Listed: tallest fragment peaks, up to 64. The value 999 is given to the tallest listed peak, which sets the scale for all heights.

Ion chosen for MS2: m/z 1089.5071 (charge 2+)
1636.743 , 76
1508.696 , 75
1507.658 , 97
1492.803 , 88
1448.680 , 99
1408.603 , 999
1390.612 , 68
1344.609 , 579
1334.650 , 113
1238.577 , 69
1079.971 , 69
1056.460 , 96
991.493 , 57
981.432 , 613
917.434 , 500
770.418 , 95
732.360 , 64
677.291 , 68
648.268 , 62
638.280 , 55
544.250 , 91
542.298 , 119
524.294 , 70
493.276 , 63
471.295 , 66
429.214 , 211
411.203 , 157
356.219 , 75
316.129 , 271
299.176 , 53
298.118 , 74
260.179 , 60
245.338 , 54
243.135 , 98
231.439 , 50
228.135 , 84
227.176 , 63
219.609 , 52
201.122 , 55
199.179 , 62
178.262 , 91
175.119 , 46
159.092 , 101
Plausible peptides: {"EWLIEVPGSADPM(+15.99)EDQFAK": 0.90}
Elemental formula: C97H144N22O33S; Precursor mass error: +0.4 ppm; Share of listed intensity explained: 73%; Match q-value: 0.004; From protein: Ribosome biogenesis regulatory protein homolog (Rrs1, Q9CYH6); Observed mass: 2177.000 Da
Peak assignments:
1636.743 , 76 none
1508.696 , 75 none
1507.658 , 97 y14
1492.803 , 88 none
1448.680 , 99 none
1408.603 , 999 y13
1390.612 , 68 y13-H2O
1344.609 , 579 y13-CH4SO
1334.650 , 113 none
1238.577 , 69 none
1079.971 , 69 none
1056.460 , 96 none
991.493 , 57 none
981.432 , 613 y8
917.434 , 500 y8-CH4SO
770.418 , 95 b6
732.360 , 64 none
677.291 , 68 none
648.268 , 62 none
638.280 , 55 none
544.250 , 91 none
542.298 , 119 b4
524.294 , 70 b4-H2O
493.276 , 63 y4
471.295 , 66 none
429.214 , 211 b3
411.203 , 157 b3-H2O
356.219 , 75 internal LIE
316.129 , 271 b2
299.176 , 53 none
298.118 , 74 b2-H2O
260.179 , 60 none
245.338 , 54 none
243.135 , 98 internal IE
231.439 , 50 none
228.135 , 84 none
227.176 , 63 internal LI
219.609 , 52 none
201.122 , 55 y2-NH3
199.179 , 62 internal LI-CO
178.262 , 91 none
175.119 , 46 none
159.092 , 101 W immonium

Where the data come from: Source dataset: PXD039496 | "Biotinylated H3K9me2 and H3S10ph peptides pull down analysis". Source species: Mus musculus. Mouse spermatogonial stem cells were differentiated in vitro for 48 h by co-culture with testicular somatic cells, and lysates were used for pull-down with biotinylated histone H3 peptides. Unmodified H3, H3K9me2 and H3S10ph peptide baits (three replicates each) were compared to identify modification-specific binding proteins. Biotinylated peptides bound to streptavidin magnetic beads, incubated with RIPA cell lysate, washed, on-bead trypsin digestion. The sample: strain: EGFP-SSC cell line; material: spermatogonial stem cell lysate; treatment: H3K9me2 peptide bait; time: 48 h differentiation co-culture; extract: biotin-streptavidin peptide pull-down, on-bead digest. The digest was prepared with trypsin. Spectrometer: Orbitrap Fusion Lumos. Note that fragments of known charge are reported as if singly charged.